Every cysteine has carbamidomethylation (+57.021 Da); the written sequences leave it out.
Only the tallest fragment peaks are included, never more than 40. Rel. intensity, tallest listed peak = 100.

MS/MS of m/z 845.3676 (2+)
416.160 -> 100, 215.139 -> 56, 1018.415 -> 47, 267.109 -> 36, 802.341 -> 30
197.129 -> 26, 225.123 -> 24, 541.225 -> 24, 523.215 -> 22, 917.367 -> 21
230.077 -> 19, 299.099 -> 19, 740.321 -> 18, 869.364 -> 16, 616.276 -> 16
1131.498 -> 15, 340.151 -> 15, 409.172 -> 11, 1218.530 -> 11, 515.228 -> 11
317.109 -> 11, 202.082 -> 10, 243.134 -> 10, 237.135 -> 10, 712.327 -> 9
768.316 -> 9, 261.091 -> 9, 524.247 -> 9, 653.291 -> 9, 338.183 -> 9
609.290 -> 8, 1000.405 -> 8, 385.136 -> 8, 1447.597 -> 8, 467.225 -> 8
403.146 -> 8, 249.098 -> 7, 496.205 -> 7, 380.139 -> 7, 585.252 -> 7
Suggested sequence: ELDNSLTDGETVHEM
Posterior probability: 0.99
Could also be: none
Modified residues: none
Formula: C68H108N18O30S
Intensity explained: 76%
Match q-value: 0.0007
Residues the ladder does not order: E1-L2, D3-N4, G9-E10, H13-M15
Annotation: 202.082 int(NS); 215.139 a2; 225.123 b2-18; 230.077 int(DN); 237.135 int(VH); 243.134 b2; 249.098 int(HE-18); 261.091 y2-18; 267.109 int(HE); 299.099 int(DNS-18); 317.109 int(DNS); 338.183 int(TVH); 340.151 b3-18; 403.146 int(TDGE); 416.160 y3; 467.225 int(ETVH); 515.228 y4; 541.225 b5-18; 616.276 y5; 802.341 y7; 917.367 y8; 1000.405 y9-18; 1018.415 y9; 1131.498 y10; 1218.530 y11; 1447.597 y13

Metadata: In terms of species, the sample is from Caenorhabditis elegans. Recorded for this sample: strain: syp-4::ha(ie29); gfp::cosa-1(meIs8); genotype: HA-tagged SYP-4, GFP-tagged COSA-1; material: meiotic nuclei from germline; time: young adult (48 hours after L1); medium: peptone-enriched nematode growth medium with E. coli OP50; treatment: bait: anti-HA antibody (SYP-4::HA); extract: anti-HA immunoprecipitation, in-gel digestion. enzyme=chymotrypsin.